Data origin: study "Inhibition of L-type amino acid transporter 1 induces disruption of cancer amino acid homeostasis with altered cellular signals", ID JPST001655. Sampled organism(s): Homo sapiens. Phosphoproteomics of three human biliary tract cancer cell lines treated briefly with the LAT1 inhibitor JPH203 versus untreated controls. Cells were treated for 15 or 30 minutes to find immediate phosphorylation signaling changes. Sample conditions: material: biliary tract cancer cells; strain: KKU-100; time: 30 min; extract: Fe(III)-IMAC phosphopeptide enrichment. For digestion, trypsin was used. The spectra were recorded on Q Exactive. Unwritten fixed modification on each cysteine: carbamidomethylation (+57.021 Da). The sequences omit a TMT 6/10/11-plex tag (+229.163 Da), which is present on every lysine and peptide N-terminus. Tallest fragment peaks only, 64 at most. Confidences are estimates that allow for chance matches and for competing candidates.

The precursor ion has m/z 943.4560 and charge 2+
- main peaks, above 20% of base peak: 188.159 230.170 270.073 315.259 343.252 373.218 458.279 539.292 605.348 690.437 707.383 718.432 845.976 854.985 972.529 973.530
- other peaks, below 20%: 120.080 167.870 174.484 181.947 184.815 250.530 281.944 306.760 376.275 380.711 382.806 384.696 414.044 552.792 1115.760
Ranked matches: {"IDFIPVS[Phospho]PAPS[Phospho]PTR": "98%"}
Elemental formula: C77[13C]4H131N18[15N]O28P2; Intensity explained: 56%; Bonds covered: 5 of 13; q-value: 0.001; Observed mass: 1884.897 Da; Order not fixed by the main ion series: P5-S11, P12-R14
Marked peaks: [(373.22, "y3"), (343.25, "b1"), (458.28, "b2"), (605.35, "b3"), (718.43, "b4"), (539.29, "y5-98"), (707.38, "y7-98"), (315.26, "a1"), (690.44, "a4"), (120.08, "F immonium"), (230.17, "intact tag")]